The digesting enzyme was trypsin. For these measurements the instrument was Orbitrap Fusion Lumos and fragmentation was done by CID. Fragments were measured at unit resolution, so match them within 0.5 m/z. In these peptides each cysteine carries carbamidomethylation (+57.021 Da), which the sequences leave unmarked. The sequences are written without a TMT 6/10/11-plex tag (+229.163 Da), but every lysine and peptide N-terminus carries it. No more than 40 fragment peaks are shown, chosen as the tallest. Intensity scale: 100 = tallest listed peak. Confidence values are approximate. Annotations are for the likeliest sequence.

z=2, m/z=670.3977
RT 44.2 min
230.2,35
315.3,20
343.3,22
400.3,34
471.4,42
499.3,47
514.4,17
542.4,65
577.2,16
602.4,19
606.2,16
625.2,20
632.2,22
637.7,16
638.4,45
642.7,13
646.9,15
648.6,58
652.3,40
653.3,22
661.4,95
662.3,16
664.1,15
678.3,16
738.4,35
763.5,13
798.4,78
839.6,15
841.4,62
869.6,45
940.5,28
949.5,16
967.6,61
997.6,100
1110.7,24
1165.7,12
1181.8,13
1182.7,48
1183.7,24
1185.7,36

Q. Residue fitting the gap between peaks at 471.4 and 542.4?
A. It works out to 71.0, which fits alanine (A) (residue mass 71.0).

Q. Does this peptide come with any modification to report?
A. Modifications to report: none.

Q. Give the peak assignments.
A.
315.3 → a1
343.3 → b1
400.3 → b2
471.4 → b3
499.3 → y10^2+
514.4 → a4
542.4 → b4
602.4 → y5
661.4 → parent-H2O^2+
738.4 → b6
798.4 → y7
839.6 → b7
869.6 → y8
940.5 → y9
949.5 → b8-H2O
967.6 → b8
997.6 → y10
1165.7 → b10

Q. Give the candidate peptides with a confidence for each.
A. LGAAPVTQPTR
Reliability: secure

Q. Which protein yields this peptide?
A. Collagen alpha-1(XVI) chain (COL16A1, Q07092), residues 79 to 89.

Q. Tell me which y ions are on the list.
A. y5, y7, y8, y9 and y10.